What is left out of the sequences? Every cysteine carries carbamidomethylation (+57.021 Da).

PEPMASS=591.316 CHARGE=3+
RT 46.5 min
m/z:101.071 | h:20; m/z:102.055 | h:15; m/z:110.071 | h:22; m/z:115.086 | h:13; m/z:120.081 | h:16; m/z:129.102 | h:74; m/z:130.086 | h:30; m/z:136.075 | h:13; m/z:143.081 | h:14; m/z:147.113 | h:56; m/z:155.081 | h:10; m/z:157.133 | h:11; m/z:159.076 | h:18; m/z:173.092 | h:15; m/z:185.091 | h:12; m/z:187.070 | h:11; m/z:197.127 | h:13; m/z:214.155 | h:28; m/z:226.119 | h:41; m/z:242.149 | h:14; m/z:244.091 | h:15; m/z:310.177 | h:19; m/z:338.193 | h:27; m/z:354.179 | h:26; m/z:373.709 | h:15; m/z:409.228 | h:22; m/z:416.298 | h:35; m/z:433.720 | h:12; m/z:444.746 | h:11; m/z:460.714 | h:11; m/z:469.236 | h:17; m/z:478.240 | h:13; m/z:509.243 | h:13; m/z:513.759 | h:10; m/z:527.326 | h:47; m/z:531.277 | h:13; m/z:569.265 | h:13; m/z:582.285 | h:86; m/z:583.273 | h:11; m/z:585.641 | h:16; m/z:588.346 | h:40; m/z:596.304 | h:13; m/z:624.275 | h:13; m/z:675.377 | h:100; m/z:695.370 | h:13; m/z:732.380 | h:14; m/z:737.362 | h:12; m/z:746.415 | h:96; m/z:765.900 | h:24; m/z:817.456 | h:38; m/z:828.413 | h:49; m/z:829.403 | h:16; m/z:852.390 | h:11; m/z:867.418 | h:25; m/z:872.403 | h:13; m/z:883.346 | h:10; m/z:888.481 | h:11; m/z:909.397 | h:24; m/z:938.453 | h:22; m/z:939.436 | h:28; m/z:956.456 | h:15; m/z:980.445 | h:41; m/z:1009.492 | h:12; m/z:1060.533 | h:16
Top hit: QLGKDAVGDAAASGDLRK, 0.99
Formula: C73H126N24O27 | Intensity explained: 57% | Order taken from the database: Q1-L2, G3-V7, G8-D9, G14-D15, L16-R17
Fragment assignments:
mz,ion
101.071,a1
115.086,internal AA-CO
129.102,y1-H2O
130.086,y1-NH3
143.081,internal AA
147.113,y1
159.076,internal AS
187.070,internal DA
214.155,a2
242.149,b2
244.091,internal GDA
338.193,y6^2
373.709,y7^2
409.228,y8^2
416.298,y3
433.720,b9-H2O^2
444.746,y9^2
469.236,b10-H2O^2
478.240,b10^2
513.759,b11^2
585.641,precursor-NH3^3
588.346,y5
596.304,b6-NH3
675.377,y6
695.370,b7-NH3
746.415,y7
765.900,y16^2
817.456,y8
867.418,b9-NH3
888.481,y9
938.453,b10-NH3
1009.492,b11-NH3
1060.533,y11

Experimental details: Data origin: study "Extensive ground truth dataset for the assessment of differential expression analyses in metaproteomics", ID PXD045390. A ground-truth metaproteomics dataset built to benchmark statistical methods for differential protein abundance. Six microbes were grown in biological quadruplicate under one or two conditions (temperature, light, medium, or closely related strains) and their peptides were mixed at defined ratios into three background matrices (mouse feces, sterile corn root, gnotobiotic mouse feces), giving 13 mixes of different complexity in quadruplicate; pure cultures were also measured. The sample was digested using trypsin. Mass spectrometer Orbitrap Exploris 480, fragmentation HCD.